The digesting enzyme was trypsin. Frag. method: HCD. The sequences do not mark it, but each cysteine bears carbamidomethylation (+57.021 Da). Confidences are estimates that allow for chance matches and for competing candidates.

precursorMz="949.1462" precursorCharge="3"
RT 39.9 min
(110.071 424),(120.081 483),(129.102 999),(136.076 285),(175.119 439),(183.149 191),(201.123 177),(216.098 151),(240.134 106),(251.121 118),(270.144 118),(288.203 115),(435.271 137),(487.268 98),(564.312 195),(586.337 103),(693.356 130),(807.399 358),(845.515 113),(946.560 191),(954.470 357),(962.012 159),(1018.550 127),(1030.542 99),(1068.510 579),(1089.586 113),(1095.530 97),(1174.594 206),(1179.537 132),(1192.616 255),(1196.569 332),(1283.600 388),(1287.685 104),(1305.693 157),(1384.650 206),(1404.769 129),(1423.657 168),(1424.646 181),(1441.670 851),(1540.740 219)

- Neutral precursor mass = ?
  The neutral mass is 2844.417 Da, from (m/z − 1.00728) × 3.

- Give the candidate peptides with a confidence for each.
  VKMQVTMSLSSLVGTSQNFNEEFLR
Match probability: 0.98

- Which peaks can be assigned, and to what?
  - 1441.67: y12
- 1068.51: y8
- 120.08: imm F
- 175.12: y1
- 1283.60: y10
- 807.40: y6
- 954.47: y7
- 1196.57: y9
- 1192.62: b11
- 1540.74: y13
- 1384.65: y11
- 1174.59: b11-H2O
- 564.31: y4
- 1424.65: y12-NH3
- 201.12: internal VT
- 1423.66: y12-H2O
- 1305.69: b12
- 216.10: internal SQ
- 435.27: y3
- 1179.54: y9-NH3
- 693.36: y5
- 1404.77: b13
- 1018.55: b9
- 288.20: y2
- 1287.69: b12-H2O
- 586.34: b5
- 487.27: b4

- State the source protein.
  Dedicator of cytokinesis protein 7 (DOCK7, Q96N67), residues 1593 to 1617.

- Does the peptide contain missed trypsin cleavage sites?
  Uncut after K2; total 1.

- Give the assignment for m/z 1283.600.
  The peak at m/z 1283.600 is assigned to y10, which represents the last 10 residues (SQNFNEEFLR), charge 1+.

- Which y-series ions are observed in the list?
  y1, y2, y3, y4, y5, y6, y7, y8, y9, y10, y11, y12 and y13.